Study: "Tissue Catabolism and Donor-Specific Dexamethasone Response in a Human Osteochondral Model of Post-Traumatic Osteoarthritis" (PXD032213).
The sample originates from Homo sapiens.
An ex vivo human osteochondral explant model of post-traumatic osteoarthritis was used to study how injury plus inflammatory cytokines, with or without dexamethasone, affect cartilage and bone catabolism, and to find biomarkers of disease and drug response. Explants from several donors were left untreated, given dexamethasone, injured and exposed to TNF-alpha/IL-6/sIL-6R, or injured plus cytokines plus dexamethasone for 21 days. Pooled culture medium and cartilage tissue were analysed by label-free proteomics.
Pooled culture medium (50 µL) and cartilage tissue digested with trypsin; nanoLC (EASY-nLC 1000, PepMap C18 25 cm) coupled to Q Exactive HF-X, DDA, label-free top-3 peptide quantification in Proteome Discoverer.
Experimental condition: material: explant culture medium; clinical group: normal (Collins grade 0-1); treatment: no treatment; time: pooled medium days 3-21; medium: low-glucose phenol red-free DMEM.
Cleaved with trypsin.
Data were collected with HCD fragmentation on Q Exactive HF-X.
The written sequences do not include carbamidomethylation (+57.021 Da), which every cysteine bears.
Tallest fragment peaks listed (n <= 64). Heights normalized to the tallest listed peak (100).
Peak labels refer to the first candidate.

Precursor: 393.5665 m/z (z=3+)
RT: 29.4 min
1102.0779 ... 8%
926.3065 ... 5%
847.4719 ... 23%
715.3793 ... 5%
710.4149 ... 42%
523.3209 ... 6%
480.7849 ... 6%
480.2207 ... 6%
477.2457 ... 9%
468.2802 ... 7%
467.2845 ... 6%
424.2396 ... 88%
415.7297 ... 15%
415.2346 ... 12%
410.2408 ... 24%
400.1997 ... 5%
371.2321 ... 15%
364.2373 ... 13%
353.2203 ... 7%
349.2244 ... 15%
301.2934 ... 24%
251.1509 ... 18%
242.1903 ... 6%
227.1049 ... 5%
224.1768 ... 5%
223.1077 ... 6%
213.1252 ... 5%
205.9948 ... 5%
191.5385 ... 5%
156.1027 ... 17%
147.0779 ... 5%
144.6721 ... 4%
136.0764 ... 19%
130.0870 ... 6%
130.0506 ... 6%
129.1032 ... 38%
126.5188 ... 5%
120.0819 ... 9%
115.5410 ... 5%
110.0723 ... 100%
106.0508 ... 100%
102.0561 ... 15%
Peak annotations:
ion	m/z
immonium E	102.0561
y1	106.0508
immonium H	110.0723
b2-H2O	224.1768
internal EP	227.1049
b2	242.1903
internal LH	251.1509
b3-H2O	353.2203
internal LHL	364.2373
b3	371.2321
b7-H2O 2+	415.2346
b7-NH3 2+	415.7297
b7 2+	424.2396
b4	468.2802
b8 2+	480.7849
b6	710.4149
b7	847.4719
Suggested sequence: KLEPELHLIS
Estimated confidence: secure, 99%
Next best: none in contention
Modifications: none; Chemical formula: C54H91N13O16; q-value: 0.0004; Organism: Homo sapiens; Precursor neutral mass: 1177.678 Da; Specificity: one end was not made by the enzyme